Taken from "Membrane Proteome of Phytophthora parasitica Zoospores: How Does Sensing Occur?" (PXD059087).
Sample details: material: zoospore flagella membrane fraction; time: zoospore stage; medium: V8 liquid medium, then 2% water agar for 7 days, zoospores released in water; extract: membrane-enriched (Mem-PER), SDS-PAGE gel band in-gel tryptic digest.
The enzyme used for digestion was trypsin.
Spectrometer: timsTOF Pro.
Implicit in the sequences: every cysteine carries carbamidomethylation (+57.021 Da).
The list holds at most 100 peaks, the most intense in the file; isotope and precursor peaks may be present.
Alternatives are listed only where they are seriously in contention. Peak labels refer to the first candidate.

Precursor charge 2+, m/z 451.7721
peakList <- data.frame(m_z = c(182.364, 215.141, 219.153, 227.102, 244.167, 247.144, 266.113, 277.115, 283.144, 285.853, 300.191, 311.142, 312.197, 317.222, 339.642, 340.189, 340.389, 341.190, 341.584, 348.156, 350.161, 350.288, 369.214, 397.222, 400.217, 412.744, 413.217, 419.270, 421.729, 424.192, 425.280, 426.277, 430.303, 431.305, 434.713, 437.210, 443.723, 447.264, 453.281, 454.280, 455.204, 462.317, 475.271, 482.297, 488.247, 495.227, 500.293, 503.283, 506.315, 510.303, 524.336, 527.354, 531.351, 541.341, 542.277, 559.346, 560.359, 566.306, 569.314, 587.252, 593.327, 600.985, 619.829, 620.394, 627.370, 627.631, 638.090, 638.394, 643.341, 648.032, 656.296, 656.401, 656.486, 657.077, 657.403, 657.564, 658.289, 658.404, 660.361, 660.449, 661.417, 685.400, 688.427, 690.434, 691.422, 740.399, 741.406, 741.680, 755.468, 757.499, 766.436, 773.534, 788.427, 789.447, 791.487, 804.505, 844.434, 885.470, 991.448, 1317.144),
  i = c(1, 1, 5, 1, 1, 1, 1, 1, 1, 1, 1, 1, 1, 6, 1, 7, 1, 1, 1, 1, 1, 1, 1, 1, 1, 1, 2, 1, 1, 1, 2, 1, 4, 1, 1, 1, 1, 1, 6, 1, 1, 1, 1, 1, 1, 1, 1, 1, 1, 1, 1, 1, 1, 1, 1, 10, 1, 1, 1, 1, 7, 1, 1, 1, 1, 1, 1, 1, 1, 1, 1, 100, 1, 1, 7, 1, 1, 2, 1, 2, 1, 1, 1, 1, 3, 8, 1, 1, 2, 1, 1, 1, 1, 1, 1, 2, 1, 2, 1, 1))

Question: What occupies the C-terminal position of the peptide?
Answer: Lysine, symbol K.

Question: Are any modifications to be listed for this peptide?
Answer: No, there is none to report.

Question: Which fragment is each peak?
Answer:
317.222	y3 +IGK
430.303	y4 +I
559.346	y5 +E
656.401	y6 +P
755.468	y7 +V
247.144	b2 +FV
300.191	y3-NH3
541.341	y5-H2O
638.394	y6-H2O
227.102	internal PE
340.189	internal PEI
341.190	internal PEI 13C
431.305	y4 13C
657.403	y6 13C
658.404	y6 13C2

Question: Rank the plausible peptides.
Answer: FVPEIIGK
ID confidence: 99%
Likely co-fragmented peptide: YFFEAVK/2 at m/z 452.24, with b2 311.142, b4 587.252, y5 593.327, b5 658.289, y6 740.399